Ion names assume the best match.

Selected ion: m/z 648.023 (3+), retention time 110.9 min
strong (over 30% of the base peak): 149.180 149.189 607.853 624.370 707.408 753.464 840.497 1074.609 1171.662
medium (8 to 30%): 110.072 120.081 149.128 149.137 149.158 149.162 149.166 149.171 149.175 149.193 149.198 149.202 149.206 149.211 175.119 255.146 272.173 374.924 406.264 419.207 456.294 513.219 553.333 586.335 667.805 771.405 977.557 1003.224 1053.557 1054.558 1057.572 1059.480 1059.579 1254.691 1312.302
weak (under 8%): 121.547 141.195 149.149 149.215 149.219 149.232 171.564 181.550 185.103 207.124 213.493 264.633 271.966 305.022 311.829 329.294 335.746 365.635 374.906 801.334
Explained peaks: 624.370 is b3, 1171.662 is y11, 753.464 is y7, 1074.609 is y10, 707.408 is b4-CH4SO, 840.497 is y8, 586.335 is y11 2+, 553.333 is b2, 977.557 is y9, 771.405 is b4, 255.146 is y2-NH3, 406.264 is b1, 110.072 is imm H, 175.119 is y1, 456.294 is y4, 419.207 is int PPHS, 272.173 is y2, 120.081 is imm F
Call: [+304.2071]-TFAM[+15.9949]PPHSPSLIAPR (0.99)
Monoisotopic mass: 1941.0467 Da | Intensity explained: 44% | Source protein: Intercellular adhesion molecule 5 (Icam5, Q60625) | Residues: 223-237 | Taxon: Mus musculus | Observed mass: 1941.047 Da | Residues whose order the peaks leave open: P9-L11, I12-A13

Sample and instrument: The sample analysed here came from Mus musculus. Sample conditions: strain: Ts65Dn x B6C3F1 offspring; material: cerebral cortex synaptic fraction; extract: Triton-insoluble synaptic fraction. Digestion enzyme: trypsin. Instrument | Orbitrap Fusion.